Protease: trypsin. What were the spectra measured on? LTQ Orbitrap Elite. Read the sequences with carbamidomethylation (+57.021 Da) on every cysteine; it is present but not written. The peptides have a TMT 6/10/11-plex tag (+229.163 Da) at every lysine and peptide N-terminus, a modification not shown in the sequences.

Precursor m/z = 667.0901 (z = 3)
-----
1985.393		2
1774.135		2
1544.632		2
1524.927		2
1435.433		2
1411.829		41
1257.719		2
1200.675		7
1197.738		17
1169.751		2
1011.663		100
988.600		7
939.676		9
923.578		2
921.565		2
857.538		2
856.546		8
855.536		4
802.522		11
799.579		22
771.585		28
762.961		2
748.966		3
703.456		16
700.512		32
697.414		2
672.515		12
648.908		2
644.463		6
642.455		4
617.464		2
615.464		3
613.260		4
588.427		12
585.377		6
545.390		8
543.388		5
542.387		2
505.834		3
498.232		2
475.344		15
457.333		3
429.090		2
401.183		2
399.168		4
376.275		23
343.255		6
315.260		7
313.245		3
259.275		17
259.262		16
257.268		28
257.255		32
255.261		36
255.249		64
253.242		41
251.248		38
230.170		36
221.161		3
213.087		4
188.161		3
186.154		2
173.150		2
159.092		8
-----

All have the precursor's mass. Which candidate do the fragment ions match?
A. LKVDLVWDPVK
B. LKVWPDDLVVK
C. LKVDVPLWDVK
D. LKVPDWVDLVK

The peptide is LKVPDWVDLVK (D). Matching the b and y ions to the spectrum gives 8 for A, 10 for B, 8 for C and 16 for D.

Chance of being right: 99%
Peaks accounted for:
* 159.092 = imm. W
* 213.087 = int PD
* 230.170 = cleaved tag
* 315.260 = a1
* 343.255 = b1
* 376.275 = y1
* 399.168 = int PDW
* 401.183 = int DWV
* 457.333 = y2-H2O
* 475.344 = y2
* 498.232 = int VPDW
* 588.427 = y3
* 613.260 = int PDWVD
* 648.908 = b7++
* 672.515 = a2
* 697.414 = b8-H2O++
* 700.512 = b2
* 703.456 = y4
* 762.961 = b9++
* 771.585 = a3
* 799.579 = b3
* 802.522 = y5
* 988.600 = y6
* 1011.663 = b5
* 1169.751 = a6
* 1197.738 = b6
* 1200.675 = y8
* 1411.829 = b8
* 1524.927 = b9